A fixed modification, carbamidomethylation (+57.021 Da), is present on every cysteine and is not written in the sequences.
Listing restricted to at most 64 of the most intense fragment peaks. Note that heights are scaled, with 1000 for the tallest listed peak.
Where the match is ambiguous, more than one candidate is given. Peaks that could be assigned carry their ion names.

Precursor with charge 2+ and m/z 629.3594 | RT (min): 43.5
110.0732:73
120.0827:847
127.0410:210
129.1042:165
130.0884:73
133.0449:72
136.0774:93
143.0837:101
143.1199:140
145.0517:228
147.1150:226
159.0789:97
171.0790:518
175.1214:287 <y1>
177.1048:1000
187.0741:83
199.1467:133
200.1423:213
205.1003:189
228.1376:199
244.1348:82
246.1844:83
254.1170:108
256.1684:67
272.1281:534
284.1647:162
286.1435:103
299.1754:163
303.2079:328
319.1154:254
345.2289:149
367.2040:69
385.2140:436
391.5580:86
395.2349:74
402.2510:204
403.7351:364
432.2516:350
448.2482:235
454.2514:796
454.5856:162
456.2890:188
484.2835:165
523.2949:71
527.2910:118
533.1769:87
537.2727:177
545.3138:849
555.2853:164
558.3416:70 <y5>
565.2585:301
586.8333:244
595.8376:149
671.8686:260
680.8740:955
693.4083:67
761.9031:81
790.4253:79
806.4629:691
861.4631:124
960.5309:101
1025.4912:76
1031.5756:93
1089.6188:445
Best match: SRDVLEALAQR
Estimated confidence: weak, 55%
Competing matches: none

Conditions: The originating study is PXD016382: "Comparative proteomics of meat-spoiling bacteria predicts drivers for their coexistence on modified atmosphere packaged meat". The sample: material: bacterial cells; medium: meat simulation medium; time: exponential growth phase. Enzymatic digestion was performed using trypsin. Measured on Q Exactive HF-X (HCD).